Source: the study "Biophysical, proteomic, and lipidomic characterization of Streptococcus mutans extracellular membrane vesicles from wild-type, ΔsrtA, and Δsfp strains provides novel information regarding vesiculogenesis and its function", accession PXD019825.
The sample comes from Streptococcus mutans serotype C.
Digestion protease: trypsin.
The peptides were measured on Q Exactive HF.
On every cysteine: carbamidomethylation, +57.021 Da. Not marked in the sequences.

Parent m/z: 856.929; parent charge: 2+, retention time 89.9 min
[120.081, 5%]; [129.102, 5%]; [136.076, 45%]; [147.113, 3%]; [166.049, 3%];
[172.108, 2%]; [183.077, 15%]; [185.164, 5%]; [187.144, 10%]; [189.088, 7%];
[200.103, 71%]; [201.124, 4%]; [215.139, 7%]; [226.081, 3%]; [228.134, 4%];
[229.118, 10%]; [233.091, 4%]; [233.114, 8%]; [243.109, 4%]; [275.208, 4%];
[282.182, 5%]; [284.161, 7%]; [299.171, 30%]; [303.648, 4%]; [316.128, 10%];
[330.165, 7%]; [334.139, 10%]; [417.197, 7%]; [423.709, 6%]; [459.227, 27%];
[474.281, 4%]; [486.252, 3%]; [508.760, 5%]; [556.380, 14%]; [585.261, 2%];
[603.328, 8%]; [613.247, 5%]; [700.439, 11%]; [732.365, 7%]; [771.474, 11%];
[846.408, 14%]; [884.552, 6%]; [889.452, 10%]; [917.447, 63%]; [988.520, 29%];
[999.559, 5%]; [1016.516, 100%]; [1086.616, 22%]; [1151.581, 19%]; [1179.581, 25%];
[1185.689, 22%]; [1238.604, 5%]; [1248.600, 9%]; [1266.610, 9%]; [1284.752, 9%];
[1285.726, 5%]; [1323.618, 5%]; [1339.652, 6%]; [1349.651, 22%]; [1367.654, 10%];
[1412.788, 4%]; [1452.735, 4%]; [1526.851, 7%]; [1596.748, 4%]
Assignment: RGFIEENAVYSTLDV, 0.99
Mods: none; Elemental formula: C76H117N19O26; Theoretical neutral mass: 1711.8417 Da; Cleavages seen: 10 of 14; From protein: DNA gyrase subunit B (gyrB, A0AAX1K3A2); Position in protein: 636-650; Organism: Streptococcus mutans
Peak annotations: [(120.08, "Imm-F"), (136.08, "Imm-Y"), (187.14, "int TL-CO"), (189.09, "int ST"), (201.12, "int LD-CO"), (215.14, "int TL"), (229.12, "int LD"), (233.11, "y2"), (330.17, "int TLD"), (417.20, "int STLD"), (423.71, "b7 2+"), (459.23, "b8 2+"), (474.28, "b4"), (508.76, "b9 2+"), (603.33, "b5"), (732.37, "b6"), (846.41, "b7"), (889.45, "a8"), (917.45, "b8"), (988.52, "a9"), (1016.52, "b9"), (1151.58, "a10"), (1179.58, "b10"), (1248.60, "b11-H2O"), (1266.61, "b11"), (1349.65, "b12-H2O"), (1367.65, "b12")]
Probable co-eluting peptide: AQVIGETDNLNQVVSDIAGSPAIKK, charge 3, m/z 856.46; its peaks: y1 147.11, b2 200.10, y2 275.21, b3 299.17, y5 556.38, y7 700.44, y8 771.47, y9 884.55, y11 1086.62, y12 1185.69, y13 1284.75, y15 1526.85